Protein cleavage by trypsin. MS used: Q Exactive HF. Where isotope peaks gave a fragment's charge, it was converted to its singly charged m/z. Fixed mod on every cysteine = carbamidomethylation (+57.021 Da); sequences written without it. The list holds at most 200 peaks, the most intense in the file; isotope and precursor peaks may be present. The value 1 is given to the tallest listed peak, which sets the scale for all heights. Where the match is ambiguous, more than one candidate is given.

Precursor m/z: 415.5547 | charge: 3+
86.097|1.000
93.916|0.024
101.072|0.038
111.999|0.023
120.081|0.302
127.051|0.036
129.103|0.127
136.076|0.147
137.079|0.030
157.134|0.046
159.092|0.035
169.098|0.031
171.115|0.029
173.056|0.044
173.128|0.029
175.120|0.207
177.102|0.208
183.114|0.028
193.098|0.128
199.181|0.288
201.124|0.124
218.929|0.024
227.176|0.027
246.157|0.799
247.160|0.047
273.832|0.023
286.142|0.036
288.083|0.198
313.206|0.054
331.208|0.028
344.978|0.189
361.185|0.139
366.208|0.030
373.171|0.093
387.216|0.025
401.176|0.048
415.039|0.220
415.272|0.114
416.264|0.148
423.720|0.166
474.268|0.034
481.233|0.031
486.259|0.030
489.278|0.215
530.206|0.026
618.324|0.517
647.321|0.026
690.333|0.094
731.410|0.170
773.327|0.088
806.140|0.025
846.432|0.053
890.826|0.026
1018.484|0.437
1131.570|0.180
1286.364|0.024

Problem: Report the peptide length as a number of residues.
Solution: It has 11 residues.

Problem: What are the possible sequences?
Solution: ILGDDIEKDAR
Est. probability: 0.99
Also possible: none close

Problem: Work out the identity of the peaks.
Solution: 86.097 imm L/I, 171.115 int. LG, 173.056 int. GD, 175.120 y1, 199.181 a2, 227.176 b2, 246.157 y2, 247.160 y2 M+1, 286.142 int. LGD, 288.083 int. GDD, 361.185 y3, 366.208 y6²⁺, 373.171 int. EKD, 423.720 y7²⁺, 481.233 y8²⁺, 486.259 int. DIEK, 489.278 y4, 618.324 y5, 731.410 y6, 846.432 y7, 1018.484 y9, 1131.570 y10

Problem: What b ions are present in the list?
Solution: b2.

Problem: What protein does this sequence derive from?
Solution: Glutamate synthase [NADH] (VDGE_06784, A0A444S7W0), residues 2028 to 2038 (shared; other genes: 1).